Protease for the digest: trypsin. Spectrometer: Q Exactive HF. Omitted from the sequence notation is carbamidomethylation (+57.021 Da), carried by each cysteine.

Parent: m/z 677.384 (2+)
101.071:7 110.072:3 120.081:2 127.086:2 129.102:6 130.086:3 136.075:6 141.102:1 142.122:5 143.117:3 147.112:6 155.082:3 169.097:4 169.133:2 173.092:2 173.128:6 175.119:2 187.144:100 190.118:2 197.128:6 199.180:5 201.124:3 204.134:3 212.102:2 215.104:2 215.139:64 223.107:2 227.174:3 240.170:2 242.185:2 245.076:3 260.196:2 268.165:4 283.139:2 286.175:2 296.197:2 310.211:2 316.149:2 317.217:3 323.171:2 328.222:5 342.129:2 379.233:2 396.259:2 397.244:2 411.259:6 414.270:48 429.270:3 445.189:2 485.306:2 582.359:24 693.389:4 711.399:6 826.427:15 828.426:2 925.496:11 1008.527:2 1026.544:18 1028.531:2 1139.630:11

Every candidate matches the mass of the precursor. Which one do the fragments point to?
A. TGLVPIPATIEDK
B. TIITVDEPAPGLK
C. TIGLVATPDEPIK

Candidate B, TIITVDEPAPGLK. Matched fragment ions of the b and y series: 1 for A, 14 for B and 4 for C.

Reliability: 99%
What each peak is: 127.086 (internal PG-28); 129.102 (y_1-18); 130.086 (y_1-17); 141.102 (internal PA-28); 147.112 (y_1); 155.082 (internal PG); 169.097 (internal PA); 173.128 (internal TV-28); 187.144 (a_2); 197.128 (b_2-18); 199.180 (internal II-28); 201.124 (internal TV); 215.104 (internal VD); 215.139 (b_2); 227.174 (internal II); 242.185 (y_2-18); 245.076 (internal DE); 260.196 (y_2); 268.165 (internal PGL); 310.211 (b_3-18); 316.149 (internal TVD); 317.217 (y_3); 323.171 (internal PAPG); 328.222 (b_3); 342.129 (internal DEP); 396.259 (y_4-18); 397.244 (y_4-17); 411.259 (b_4-18); 414.270 (y_4); 429.270 (b_4); 445.189 (internal TVDE); 485.306 (y_5); 582.359 (y_6); 693.389 (y_7-18); 711.399 (y_7); 826.427 (y_8); 925.496 (y_9); 1008.527 (y_10-18); 1026.544 (y_10); 1139.630 (y_11)